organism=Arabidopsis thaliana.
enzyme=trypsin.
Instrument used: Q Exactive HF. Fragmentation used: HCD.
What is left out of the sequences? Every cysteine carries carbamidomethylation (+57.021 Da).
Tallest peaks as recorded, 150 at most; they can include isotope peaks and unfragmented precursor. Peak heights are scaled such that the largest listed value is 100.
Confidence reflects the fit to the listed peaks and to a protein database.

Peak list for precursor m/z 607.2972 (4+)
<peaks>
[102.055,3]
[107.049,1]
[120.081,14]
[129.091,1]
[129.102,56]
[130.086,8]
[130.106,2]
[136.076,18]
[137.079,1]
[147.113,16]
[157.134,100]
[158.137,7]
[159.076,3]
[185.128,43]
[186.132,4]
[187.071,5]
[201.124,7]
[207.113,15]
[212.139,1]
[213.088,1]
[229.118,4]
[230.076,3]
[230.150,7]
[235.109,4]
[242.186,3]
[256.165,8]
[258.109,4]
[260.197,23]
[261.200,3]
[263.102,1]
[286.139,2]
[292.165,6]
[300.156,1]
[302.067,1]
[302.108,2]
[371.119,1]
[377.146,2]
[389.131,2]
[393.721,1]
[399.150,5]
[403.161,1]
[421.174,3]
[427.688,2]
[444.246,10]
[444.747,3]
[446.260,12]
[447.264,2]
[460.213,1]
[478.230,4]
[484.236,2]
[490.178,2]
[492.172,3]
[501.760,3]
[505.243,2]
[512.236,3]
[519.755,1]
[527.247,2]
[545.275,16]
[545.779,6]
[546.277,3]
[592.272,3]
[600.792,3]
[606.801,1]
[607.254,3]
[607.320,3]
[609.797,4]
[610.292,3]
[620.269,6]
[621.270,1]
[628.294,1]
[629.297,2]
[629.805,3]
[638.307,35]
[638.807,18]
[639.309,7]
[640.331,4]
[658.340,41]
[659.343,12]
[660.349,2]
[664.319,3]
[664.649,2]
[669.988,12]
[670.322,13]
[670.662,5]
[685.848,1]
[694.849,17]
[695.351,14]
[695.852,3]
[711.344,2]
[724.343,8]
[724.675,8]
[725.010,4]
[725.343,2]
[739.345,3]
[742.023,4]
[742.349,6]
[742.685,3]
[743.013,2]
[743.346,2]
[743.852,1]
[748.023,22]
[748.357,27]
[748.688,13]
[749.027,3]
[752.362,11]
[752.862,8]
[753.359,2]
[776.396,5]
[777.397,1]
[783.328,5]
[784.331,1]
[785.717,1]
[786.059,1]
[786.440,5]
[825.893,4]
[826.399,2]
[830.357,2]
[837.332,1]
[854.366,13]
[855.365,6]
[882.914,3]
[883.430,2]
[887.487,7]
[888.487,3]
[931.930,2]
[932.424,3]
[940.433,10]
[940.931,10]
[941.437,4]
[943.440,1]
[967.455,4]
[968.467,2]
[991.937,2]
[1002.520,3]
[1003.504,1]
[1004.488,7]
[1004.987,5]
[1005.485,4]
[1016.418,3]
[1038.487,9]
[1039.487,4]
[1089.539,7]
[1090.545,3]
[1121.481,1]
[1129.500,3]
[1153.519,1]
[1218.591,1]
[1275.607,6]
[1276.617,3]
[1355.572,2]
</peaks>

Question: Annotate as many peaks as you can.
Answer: y1 +K (147.113) | y2 +L (260.197) | y4 +GE (446.260) | y6 +PD (658.340) | y7 +K (786.440) | y7 2+ (393.721) | y8 +T (887.487) | y8 2+ (444.246) | y9 2+ +D (501.760) | y10 +S (1089.539) | y10 2+ (545.275) | y11 +E (1218.591) | y11 2+ (609.797) | y12 +G (1275.607) | y12 2+ (638.307) | y13 2+ +L (694.849) | y14 2+ +D (752.362) | y15 2+ +F (825.893) | y16 2+ +N (882.914) | y17 2+ +D (940.433) | y18 2+ +K (1004.488) | y18 3+ (669.988) | y19 3+ +Y (724.343) | y20 3+ +A (748.023) | y21 3+ +L (785.717) | b2 +AL (185.128) | b3 +A (256.165) | b7 (776.396) | b9 +FD (1038.487) | y1-H2O (129.102) | y1-NH3 (130.086) | y2-H2O (242.186) | y6-H2O (640.331) | y11-H2O 2+ (600.792) | y12-H2O 2+ (629.297) | y13-H2O 2+ (685.848) | a2 (157.134) | int GE-CO (159.076) | int GE (187.071) | int DL-CO (201.124) | int AY-CO (207.113) | int TK-H2O (212.139) | int PD (213.088) | int DL (229.118) | int DN (230.076) | int TK (230.150) | int AY (235.109) | int FD (263.102) | int DLG (286.139) | int YK (292.165) | int LGE (300.156) | int DNF (377.146) | int GESD (389.131) | int PDGE (399.150) | int AYKD (478.230) | int DNFD (492.172) | int KDNF (505.243) | int PDGEL (512.236) | E immonium (102.055) | F immonium (120.081) | Y immonium (136.076) | y1-H2O iso1 (130.106) | Y immonium iso1 (137.079) | a2 iso1 (158.137) | b2 iso1 (186.132) | y2 iso1 (261.200) | y8 2+ iso1 (444.747) | y4 iso1 (447.264) | y10 2+ iso1 (545.779) | y10 2+ iso2 (546.277) | y12 2+ iso1 (638.807) | y12 2+ iso2 (639.309) | y6 iso1 (659.343) | y6 iso2 (660.349) | y18 3+ iso1 (670.322) | y18 3+ iso2 (670.662) | y13 2+ iso1 (695.351) | y13 2+ iso2 (695.852) | y19 3+ iso1 (724.675) | y19 3+ iso2 (725.010) | y19 3+ iso3 (725.343) | y20 3+ iso1 (748.357) | y20 3+ iso2 (748.688) | y20 3+ iso3 (749.027) | y14 2+ iso1 (752.862) | y14 2+ iso2 (753.359) | b7 iso1 (777.397) | y15 2+ iso1 (826.399) | y8 iso1 (888.487) | y17 2+ iso1 (940.931) | y17 2+ iso2 (941.437) | y18 2+ iso1 (1004.987) | y18 2+ iso2 (1005.485) | b9 iso1 (1039.487) | y10 iso1 (1090.545) | y12 iso1 (1276.617)

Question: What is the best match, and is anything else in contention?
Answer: ALAYKDNFDLGESDTKPDGELK
How sure: secure

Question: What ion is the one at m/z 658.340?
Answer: m/z 658.340: y6, the last 6 residues (PDGELK), charge 1+.